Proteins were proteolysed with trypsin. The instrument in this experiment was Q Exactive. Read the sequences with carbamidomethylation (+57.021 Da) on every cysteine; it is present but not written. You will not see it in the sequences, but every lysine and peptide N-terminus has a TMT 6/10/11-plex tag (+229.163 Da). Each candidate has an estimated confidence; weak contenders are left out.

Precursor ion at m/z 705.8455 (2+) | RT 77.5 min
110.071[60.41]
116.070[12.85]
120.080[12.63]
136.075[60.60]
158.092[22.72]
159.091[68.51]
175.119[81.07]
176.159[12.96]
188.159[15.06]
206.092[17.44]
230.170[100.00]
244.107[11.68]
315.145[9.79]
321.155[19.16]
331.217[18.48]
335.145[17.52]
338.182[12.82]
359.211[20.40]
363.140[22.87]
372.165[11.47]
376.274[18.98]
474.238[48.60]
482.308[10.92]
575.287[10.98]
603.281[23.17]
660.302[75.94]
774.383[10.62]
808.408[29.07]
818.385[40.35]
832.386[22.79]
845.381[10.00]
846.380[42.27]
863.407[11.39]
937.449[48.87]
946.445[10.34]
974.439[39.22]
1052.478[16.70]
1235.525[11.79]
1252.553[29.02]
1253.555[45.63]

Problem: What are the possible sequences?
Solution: EDEGWQVYR
Est. probability: 0.99

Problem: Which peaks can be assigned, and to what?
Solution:
- y1, 175.119
- y2, 338.182
- y6, 808.408
- y7, 937.449
- y8, 1052.478
- b1, 359.211
- b2, 474.238
- b3, 603.281
- b4, 660.302
- b5, 846.380
- b6, 974.439
- y1-NH3, 158.092
- y2-NH3, 321.155
- a1, 331.217
- a3, 575.287
- a5, 818.385
- a6, 946.445
- int. GW, 244.107
- int. WQ, 315.145
- int. GWQ, 372.165
- imm(Y), 136.075
- imm(W), 159.091
- whole tag, 230.170

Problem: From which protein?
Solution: Mitotic interactor and substrate of PLK1 (MISP, Q8IVT2), residues 88 to 96.

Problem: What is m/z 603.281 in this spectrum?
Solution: Ion: b3. m/z: 603.281. Corresponds to the first 3 residues (EDE), charge 1+.

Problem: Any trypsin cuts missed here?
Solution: No.

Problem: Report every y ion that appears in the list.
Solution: y1, y2, y6, y7 and y8.